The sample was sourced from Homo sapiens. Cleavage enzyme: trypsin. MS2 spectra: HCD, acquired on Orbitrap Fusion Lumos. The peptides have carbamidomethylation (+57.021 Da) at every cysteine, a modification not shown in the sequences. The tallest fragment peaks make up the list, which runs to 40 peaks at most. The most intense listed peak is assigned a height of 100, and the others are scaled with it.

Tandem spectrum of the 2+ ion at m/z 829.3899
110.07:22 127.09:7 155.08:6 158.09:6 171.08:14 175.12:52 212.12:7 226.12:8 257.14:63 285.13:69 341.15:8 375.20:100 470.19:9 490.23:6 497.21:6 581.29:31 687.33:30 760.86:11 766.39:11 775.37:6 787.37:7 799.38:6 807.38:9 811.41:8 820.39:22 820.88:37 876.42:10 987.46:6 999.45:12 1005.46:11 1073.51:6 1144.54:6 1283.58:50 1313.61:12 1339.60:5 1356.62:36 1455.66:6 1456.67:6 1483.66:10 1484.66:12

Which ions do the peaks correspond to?
110.07 immonium H
158.09 y1-NH3
175.12 y1
257.14 a2
285.13 b2
375.20 y3
490.23 y4
497.21 b4
581.29 y9²⁺
687.33 y11²⁺
760.86 y12²⁺
775.37 y6
820.39 precursor-H2O²⁺
820.88 precursor-NH3²⁺
876.42 y7
987.46 y8-H2O
1005.46 y8
1144.54 y9-NH3
1283.58 b10
1356.62 y11-NH3
1455.66 a12
1456.67 a12 13C
1483.66 b12
1484.66 b12 13C

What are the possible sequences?
  HFPDRETWVDAER, probability 0.99

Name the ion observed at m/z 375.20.
The peak at m/z 375.20 is assigned to y3, which represents the last 3 residues (AER), charge 1+.

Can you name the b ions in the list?
b2, b4, b10 and b12.